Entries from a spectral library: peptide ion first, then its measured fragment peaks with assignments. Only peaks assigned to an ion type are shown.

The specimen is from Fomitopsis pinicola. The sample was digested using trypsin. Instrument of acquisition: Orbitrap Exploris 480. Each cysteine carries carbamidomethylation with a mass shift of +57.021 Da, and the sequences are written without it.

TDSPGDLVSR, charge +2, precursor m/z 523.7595
#1 157.098 : 1536 (internal SP-CO)
#2 175.119 : 3386 (y1)
#3 185.093 : 861 (internal SP)
#4 189.087 : 2477 (a2)
#5 217.082 : 9600 (b2)
#6 245.126 : 687 (y2-NH3)
#7 262.153 : 999 (y2)
#8 270.108 : 1326 (internal PGD)
#9 304.115 : 1287 (b3)
#10 361.217 : 1554 (y3)
#11 372.206 : 8608 (y7++)
#12 406.718 : 1121 (y8-H2O++)
#13 415.723 : 878 (y8++)
#14 474.305 : 3713 (y4)
#15 589.333 : 2345 (y5)
#16 646.352 : 6807 (y6)
#17 726.388 : 896 (y7-NH3)
#18 743.404 : 10000 (y7)
#19 830.436 : 5352 (y8)
#20 945.473 : 1246 (y9)
Posterior probability: 0.99

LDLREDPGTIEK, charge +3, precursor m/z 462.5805
#1 129.102 : 10000 (y1-H2O)
#2 130.086 : 5831 (y1-NH3)
#3 147.112 : 5676 (y1)
#4 201.123 : 2227 (a2)
#5 229.118 : 1529 (b2)
#6 256.128 : 1182 (internal PGT)
#7 258.146 : 3219 (y2-H2O)
#8 276.156 : 3131 (y2)
#9 322.687 : 1359 (y6++)
#10 490.295 : 1232 (y4)
#11 514.261 : 7463 (y9-NH3++)
#12 547.307 : 1709 (y5)
#13 579.312 : 3372 (y10++)
#14 626.352 : 1301 (y6-H2O)
#15 627.815 : 1442 (y11-H2O++)
#16 636.824 : 5017 (y11++)
#17 644.362 : 5349 (y6)
#18 742.375 : 3359 (b6)
Posterior probability: 0.99